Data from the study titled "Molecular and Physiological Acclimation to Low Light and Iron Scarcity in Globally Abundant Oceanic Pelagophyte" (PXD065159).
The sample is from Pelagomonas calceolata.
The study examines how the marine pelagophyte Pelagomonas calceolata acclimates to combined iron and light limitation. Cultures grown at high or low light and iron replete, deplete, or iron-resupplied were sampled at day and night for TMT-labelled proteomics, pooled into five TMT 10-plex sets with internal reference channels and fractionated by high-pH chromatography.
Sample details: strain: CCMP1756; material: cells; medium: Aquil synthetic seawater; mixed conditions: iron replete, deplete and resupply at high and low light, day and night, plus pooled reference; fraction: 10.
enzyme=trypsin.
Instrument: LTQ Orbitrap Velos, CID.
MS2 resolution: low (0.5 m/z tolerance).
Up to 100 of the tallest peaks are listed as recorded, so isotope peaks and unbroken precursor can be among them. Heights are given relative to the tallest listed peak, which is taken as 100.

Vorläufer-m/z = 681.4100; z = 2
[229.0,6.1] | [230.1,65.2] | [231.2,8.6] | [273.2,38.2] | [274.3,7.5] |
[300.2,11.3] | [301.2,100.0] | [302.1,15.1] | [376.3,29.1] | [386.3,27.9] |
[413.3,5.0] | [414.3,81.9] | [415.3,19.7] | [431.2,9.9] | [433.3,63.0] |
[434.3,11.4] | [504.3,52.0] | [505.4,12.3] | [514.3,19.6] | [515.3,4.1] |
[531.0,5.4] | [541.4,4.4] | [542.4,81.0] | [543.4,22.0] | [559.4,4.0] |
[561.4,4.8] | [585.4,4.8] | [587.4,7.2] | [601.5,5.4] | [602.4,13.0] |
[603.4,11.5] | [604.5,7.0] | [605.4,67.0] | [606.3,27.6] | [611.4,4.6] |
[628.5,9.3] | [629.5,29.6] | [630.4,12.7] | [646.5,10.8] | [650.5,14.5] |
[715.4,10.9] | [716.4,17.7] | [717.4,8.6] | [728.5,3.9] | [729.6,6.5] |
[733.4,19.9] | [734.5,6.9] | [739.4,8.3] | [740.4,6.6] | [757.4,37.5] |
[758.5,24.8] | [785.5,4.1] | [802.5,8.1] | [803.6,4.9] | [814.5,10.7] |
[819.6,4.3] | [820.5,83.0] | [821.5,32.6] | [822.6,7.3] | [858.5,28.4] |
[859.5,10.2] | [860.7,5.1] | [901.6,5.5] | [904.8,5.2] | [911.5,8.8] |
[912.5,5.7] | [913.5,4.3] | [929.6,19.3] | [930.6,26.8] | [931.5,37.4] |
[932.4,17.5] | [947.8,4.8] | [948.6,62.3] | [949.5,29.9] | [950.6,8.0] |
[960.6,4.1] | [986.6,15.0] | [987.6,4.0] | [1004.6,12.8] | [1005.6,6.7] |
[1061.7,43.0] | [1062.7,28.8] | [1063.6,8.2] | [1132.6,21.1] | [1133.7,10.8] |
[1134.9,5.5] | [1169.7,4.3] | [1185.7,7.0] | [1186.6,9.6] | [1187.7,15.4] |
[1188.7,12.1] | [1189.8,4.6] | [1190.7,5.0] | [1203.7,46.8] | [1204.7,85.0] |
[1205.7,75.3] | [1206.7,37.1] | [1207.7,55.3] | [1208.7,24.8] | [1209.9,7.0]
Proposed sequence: [+229.1629]-AIQSQTAGK[+229.1629], probability 99%
Mods: a TMT 6/10/11-plex tag on the N-terminus and a TMT 6/10/11-plex tag on K9 | Chemical formula: C53[13C]8H106N14[15N]2O18 | Mass error: -1.9 ppm | Bond coverage: 8 of 8 | From protein: Ribosomal eL28/Mak16 domain-containing protein (PCAL00307_LOCUS20110, A0A6S8Y1B1) | Residues: 94-102 | Residues the ladder does not order: none
Fragment ions:
- y1+, 376.3
- y2+, 433.3
- y3+, 504.3
- y4+, 605.4
- y5+, 733.4
- y6+, 820.5
- y7+, 948.6
- y8+, 1061.7
- b1+, 301.2
- b2+, 414.3
- b3+, 542.4
- b4+, 629.5
- b5+, 757.4
- b6+, 858.5
- b7+, 929.6
- b8+, 986.6
- y4-H2O+, 587.4
- y5-H2O+, 715.4
- y5-NH3+, 716.4
- y7-H2O+, 930.6
- b4-H2O+, 611.4
- b5-H2O+, 739.4
- b7-H2O+, 911.5
- a1+, 273.2
- a2+, 386.3
- a3+, 514.3
- a4+, 601.5
- a7+, 901.6
- y2+ isotope, 434.3
- y3+ isotope, 505.4
- b3+ isotope, 543.4
- y4+ isotope, 606.3
- b4+ isotope, 630.4
- y5-NH3+ isotope, 717.4
- y5+ isotope, 734.5
- y6+ isotope, 821.5
- b6+ isotope, 859.5
- y7+ isotope, 949.5
- b8+ isotope, 987.6
- y8+ isotope, 1062.7